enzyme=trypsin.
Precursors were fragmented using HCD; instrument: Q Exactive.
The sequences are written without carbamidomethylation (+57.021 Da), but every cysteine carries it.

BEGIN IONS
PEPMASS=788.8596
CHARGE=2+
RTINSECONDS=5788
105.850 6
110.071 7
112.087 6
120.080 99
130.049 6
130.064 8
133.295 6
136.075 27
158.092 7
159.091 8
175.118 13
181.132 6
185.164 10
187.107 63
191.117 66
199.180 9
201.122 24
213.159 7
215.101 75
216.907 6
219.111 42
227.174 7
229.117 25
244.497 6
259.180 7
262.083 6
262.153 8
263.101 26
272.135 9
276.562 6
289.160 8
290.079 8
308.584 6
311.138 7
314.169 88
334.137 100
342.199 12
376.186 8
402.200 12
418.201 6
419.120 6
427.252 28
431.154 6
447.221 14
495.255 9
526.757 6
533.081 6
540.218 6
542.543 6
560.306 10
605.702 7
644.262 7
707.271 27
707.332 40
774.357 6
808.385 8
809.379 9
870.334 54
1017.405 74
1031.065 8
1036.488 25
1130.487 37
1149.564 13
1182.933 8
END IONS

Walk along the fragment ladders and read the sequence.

With m/z 788.8596 and charge 2+, the precursor has a neutral mass of 1575.705 Da.

y ladder, read from the C-terminal end, beginning with water plus a proton (19.018):
y1 175.118: +156.100 = R
y2 289.160: +114.042 = N
y3 418.201: +129.041 = E
y5 707.271: +289.070 = possibly C(+57.02) + E (order not shown)
y6 870.334: +163.063 = Y
y7 1017.405: +147.071 = F
y8 1130.487: +113.082 = L/I
Interval from the last y ion to the full peptide (MH+): 446.22 = an unassigned stretch

b-ion series, N-terminus onward, starting at 1.007 (a proton):
b2 219.111: +218.104 = possibly A + F (order not shown)
b3 334.137: +115.026 = D
b4 447.221: +113.084 = L/I
b5 560.306: +113.085 = L/I

These singly charged ions give only part of the sequence: [218.104]DLLFY[289.070]ENR. Mass does not tell L from I, so L stands for either.

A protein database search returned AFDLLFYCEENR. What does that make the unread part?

The gap of 218.104 is AF, calculated 218.106.
The gap of 289.070 is C[Carbamidomethyl]E, calculated 289.073.
Calculated mass 1575.703 Da; observed 1575.705 Da.

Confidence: 0.99
Fragment ions: b3 334.137 | imm. F 120.080 | y7 1017.405 | a2 191.117 | y6 870.334 | b2 219.111 | y8 1130.487 | imm. Y 136.075 | y5 707.271 | int. FD 263.101 | int. DL 229.117 | int. DL-CO 201.122 | b4 447.221 | y1 175.118 | int. DLL 342.199 | b5 560.306 | y2-NH3 272.135 | int. LL-CO 199.180 | int. FDL 376.186 | y2 289.160 | int. CE 290.079 | int. FY 311.138 | y1-NH3 158.092 | int. LL 227.174 | y3 418.201 | int. CEE 419.120 | imm. R-NH3 112.087 | int. CE-CO 262.083